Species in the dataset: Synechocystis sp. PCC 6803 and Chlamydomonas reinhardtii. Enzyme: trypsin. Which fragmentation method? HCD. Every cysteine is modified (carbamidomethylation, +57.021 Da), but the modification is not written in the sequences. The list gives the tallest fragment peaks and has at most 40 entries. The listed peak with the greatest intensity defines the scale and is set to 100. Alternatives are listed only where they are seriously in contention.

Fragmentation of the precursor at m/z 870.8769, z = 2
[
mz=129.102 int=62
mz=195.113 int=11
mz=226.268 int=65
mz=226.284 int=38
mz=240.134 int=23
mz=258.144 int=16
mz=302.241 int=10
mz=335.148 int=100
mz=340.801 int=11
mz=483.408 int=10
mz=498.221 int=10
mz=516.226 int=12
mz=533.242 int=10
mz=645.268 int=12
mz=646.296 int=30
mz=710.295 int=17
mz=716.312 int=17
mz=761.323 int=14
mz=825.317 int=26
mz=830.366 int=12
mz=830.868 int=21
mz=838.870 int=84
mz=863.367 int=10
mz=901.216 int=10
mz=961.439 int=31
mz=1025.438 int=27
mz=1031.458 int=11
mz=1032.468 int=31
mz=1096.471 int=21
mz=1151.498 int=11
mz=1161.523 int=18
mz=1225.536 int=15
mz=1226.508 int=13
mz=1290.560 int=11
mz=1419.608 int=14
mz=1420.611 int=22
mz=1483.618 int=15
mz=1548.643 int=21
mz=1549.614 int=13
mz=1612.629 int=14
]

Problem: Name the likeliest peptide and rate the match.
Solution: KEEEEASIDM(+15.99)LDCR
Match probability: 0.99
Runners-up: none found

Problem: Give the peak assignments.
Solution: 335.148 = y2, 838.870 = prec-CH4SO 2+, 961.439 = y8-CH4SO, 646.296 = b11 2+, 1025.438 = y8, 825.317 = y6, 240.134 = b2-H2O, 1420.611 = y12-CH4SO M+1, 1096.471 = y9, 1548.643 = b13-H2O, 1161.523 = y10-CH4SO, 710.295 = y5, 716.312 = b6, 258.144 = b2, 1225.536 = y10, 1483.618 = y12, 1419.608 = y12-CH4SO, 761.323 = y6-CH4SO, 1612.629 = y13, 1549.614 = b13-NH3, 645.268 = b5, 516.226 = b4, 1290.560 = y11-CH4SO, 1031.458 = b9, 498.221 = b4-H2O

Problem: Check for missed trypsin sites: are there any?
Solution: Total missed: 1 (after K1).